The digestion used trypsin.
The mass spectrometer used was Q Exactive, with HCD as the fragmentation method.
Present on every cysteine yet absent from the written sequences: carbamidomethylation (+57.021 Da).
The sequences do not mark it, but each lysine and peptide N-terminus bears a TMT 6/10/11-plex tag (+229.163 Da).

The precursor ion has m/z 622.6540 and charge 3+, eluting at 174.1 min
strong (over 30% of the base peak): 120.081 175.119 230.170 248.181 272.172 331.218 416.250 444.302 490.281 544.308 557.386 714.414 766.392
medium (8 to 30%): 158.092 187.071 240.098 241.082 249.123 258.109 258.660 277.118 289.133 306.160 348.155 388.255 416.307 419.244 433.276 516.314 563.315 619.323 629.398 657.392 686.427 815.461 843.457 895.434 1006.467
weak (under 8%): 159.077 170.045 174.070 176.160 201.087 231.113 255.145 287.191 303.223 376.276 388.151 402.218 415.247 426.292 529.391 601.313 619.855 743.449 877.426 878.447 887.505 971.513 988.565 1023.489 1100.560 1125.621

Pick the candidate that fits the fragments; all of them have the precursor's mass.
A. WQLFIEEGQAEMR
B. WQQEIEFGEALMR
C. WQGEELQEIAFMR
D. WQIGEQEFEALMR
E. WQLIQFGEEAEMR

Chosen: D (WQIGEQEFEALMR).

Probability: 0.99
Peak assignments:
- immonium F, 120.081
- y1-NH3, 158.092
- int(GE-CO), 159.077
- y1, 175.119
- int(GE), 187.071
- int(EA), 201.087
- tag ion, 230.170
- int(EQ-H2O), 240.098
- int(EF-CO), 249.123
- int(EQ), 258.109
- int(EF), 277.118
- y2-NH3, 289.133
- y2, 306.160
- int(FEA), 348.155
- a1, 388.255
- y3-NH3, 402.218
- b1, 416.250
- y3, 419.244
- y4, 490.281
- a2, 516.314
- b2, 544.308
- y5-H2O, 601.313
- y5, 619.323
- a3, 629.398
- b3, 657.392
- b4, 714.414
- y6, 766.392
- a5, 815.461
- b5, 843.457
- y7-H2O, 877.426
- y7, 895.434
- b6, 971.513
- y8-NH3, 1006.467
- y8, 1023.489
- b7, 1100.560